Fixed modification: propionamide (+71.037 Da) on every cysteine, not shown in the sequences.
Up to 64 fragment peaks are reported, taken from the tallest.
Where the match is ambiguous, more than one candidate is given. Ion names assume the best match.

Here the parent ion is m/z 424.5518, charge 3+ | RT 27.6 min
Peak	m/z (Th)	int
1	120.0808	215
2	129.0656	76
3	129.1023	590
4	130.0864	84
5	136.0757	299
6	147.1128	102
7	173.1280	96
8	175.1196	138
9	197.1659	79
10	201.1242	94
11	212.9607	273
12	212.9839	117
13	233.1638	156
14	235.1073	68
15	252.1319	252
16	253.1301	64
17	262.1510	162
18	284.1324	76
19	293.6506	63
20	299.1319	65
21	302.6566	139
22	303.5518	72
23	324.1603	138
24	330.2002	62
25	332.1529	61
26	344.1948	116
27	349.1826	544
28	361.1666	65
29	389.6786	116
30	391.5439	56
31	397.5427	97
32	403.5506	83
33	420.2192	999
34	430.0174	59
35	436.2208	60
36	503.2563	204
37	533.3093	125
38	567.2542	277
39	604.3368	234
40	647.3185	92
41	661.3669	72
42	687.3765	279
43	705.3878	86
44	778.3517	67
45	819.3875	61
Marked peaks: y1 at 175.1196 | y2 at 262.1510 | y3 at 349.1826 | y4 at 420.2192 | y5 at 567.2542 | y5^2 at 284.1324 | b5 at 533.3093 | b6 at 604.3368 | b7 at 705.3878 | y3-NH3 at 332.1529 | y5-CH4SO at 503.2563 | y5-CH4SO^2 at 252.1319 | y7-H2O^2 at 361.1666 | y8-H2O at 778.3517 | y8-H2O^2 at 389.6786 | b7-H2O at 687.3765 | b7-H2O^2 at 344.1948 | GA internal at 129.0656 | FS internal at 235.1073 | immonium F at 120.0808
Candidate: KLFSGATM(ox)ASSR (99%)
Modifications: oxidation on M8
Calculated monoisotopic mass: 1270.6340 Da
Matched intensity: 57%
Bonds covered: 7 of 11
From protein: Mitochondrial dicarboxylate carrier (SLC25A10, A0AAA9TQD3)
Location: 159-170
Observed mass: 1270.634 Da

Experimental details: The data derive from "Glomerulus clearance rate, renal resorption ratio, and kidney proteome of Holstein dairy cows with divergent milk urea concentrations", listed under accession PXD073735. This sample is of Bos taurus origin. Sample conditions: strain: German Holstein; material: kidney cortex and medulla; medium: total mixed ration, 15% crude protein. The peptides come from proteins digested with trypsin. Recorded on Q Exactive HF.